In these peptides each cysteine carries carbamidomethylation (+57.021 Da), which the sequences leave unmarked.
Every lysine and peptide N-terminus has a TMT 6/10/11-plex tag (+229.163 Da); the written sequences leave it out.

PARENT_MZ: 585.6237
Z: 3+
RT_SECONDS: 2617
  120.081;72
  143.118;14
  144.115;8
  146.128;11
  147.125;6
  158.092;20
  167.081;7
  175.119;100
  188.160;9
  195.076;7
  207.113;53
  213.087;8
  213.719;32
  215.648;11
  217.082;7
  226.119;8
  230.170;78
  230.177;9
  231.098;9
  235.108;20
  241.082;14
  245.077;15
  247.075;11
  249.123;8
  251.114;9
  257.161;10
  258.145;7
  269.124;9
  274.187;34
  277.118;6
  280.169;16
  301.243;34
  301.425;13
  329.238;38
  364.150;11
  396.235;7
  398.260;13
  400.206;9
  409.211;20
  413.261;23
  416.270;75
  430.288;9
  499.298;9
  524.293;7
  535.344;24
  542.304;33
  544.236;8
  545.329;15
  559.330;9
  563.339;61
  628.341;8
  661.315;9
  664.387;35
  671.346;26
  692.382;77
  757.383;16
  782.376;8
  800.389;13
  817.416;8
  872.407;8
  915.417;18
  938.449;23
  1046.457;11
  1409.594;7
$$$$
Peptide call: VSFEMDEEERVR
Estimated probability: 99%
Runners-up: none close
Chemical formula: C71[13C]4H120N19[15N]O26S
Mass error: -0.9 ppm
Cleavages seen: 9 of 11
Ion assignments: 120.081 is F immonium, 158.092 is y1-NH3, 175.119 is y1, 207.113 is internal SF-CO, 215.648 is y3²⁺, 217.082 is internal DE-CO, 230.170 is cleaved tag, 235.108 is internal SF, 245.077 is internal DE, 247.075 is internal MD, 249.123 is internal FE-CO, 257.161 is y2-NH3, 274.187 is y2, 277.118 is internal FE, 280.169 is y4²⁺, 301.243 is a1, 329.238 is b1, 364.150 is internal SFE, 398.260 is b2-H2O, 400.206 is y6-H2O²⁺, 409.211 is y6²⁺, 413.261 is y3-NH3, 416.270 is b2, 430.288 is y3, 535.344 is a3, 542.304 is y4-NH3, 544.236 is internal EEER, 545.329 is b3-H2O, 559.330 is y4, 563.339 is b3, 664.387 is a4, 671.346 is y5-NH3, 692.382 is b4, 800.389 is y6-NH3, 817.416 is y6, 915.417 is y7-NH3, 938.449 is b6, 1046.457 is y8-NH3, 1409.594 is y11-NH3

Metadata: Derived from Mus musculus. Recorded for this sample: run type: fraction series; material: hippocampus; time: 12 months of age; extract: RIPA-insoluble fraction (8 M urea, 2% SDS); tmt mix: wild type and N40K transgenic; fraction: 30. Digested with trypsin. These are HCD spectra acquired on Q Exactive HF.